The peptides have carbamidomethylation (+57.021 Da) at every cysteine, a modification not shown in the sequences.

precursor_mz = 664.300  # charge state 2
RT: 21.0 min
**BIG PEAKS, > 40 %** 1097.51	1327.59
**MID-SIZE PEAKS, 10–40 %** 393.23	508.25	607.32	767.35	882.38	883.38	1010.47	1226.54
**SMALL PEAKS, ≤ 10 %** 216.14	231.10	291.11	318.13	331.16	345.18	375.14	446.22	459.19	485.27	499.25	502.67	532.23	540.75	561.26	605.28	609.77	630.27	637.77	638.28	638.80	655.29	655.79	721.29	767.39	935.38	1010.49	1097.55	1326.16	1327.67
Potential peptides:
* TESKDCVN(deam)AFR [99%]
Formula: C54H86N16O21S | Precursor neutral mass: 1326.585 Da
Peak assignments: b(2) 231.10; b(3) 318.13; int(SKD) 331.16; int(ESK) 345.18; int(DCV) 375.14; y(3) 393.23; b(4) 446.22; b(8)-H2O++ 459.19; y(4) 508.25; b(5) 561.26; y(5) 607.32; precursor-H2O++ 655.29; precursor-NH3++ 655.79; b(6) 721.29; y(6) 767.35; y(7) 882.38; b(8) 935.38; y(8) 1010.47; y(9) 1097.51; y(10) 1226.54; precursor 1327.59

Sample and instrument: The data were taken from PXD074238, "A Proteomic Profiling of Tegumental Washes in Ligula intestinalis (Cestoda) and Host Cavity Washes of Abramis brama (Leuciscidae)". Experimental condition: extract: PBS wash with protease inhibitors. Digestion: trypsin. Mass spectrometer used: timsTOF Pro.